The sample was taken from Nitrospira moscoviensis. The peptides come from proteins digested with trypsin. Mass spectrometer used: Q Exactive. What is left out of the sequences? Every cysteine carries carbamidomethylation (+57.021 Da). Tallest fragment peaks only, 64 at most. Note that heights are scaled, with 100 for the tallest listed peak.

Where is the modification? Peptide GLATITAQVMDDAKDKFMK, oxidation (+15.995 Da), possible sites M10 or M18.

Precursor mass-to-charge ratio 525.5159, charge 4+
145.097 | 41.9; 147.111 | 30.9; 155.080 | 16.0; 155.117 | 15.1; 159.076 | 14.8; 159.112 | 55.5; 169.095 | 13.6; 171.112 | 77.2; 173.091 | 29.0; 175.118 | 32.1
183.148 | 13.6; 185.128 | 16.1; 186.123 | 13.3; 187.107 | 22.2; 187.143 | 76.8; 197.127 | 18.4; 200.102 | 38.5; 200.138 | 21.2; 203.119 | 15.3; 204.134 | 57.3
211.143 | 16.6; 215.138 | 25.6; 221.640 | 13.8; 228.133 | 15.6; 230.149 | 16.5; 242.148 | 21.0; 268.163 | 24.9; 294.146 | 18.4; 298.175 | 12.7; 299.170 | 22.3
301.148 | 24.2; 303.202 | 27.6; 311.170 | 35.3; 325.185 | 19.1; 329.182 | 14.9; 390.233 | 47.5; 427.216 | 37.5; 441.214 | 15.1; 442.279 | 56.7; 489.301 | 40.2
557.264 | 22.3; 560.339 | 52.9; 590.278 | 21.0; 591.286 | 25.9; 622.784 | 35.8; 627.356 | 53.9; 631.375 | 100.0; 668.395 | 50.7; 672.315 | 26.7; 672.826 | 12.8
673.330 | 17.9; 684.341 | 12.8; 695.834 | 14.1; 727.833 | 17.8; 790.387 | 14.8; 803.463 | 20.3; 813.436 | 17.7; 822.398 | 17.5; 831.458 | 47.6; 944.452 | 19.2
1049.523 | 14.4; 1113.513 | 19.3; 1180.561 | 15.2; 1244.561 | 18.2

GLATITAQVMDDAKDKFM[Oxidation]K, modified at M18. For y_2 at 294.146, y_9²⁺ at 557.264 and y_9 at 1113.513, M18 gives a match and placement on M10 gives none.

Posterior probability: 99%
Interpreted peaks: y_1 = 147.111; b_2 = 171.112; y_2-CH4SO = 230.149; b_3 = 242.148; y_2 = 294.146; b_4-H2O = 325.185; y_3 = 441.214; y_9²⁺ = 557.264; y_10²⁺ = 622.784; y_11²⁺ = 672.315; y_5 = 684.341; y_12-NH3²⁺ = 727.833; y_14-CH4SO²⁺ = 790.387; y_14²⁺ = 822.398; y_9-CH4SO = 1049.523; y_9 = 1113.513; y_10-CH4SO = 1180.561; y_10 = 1244.561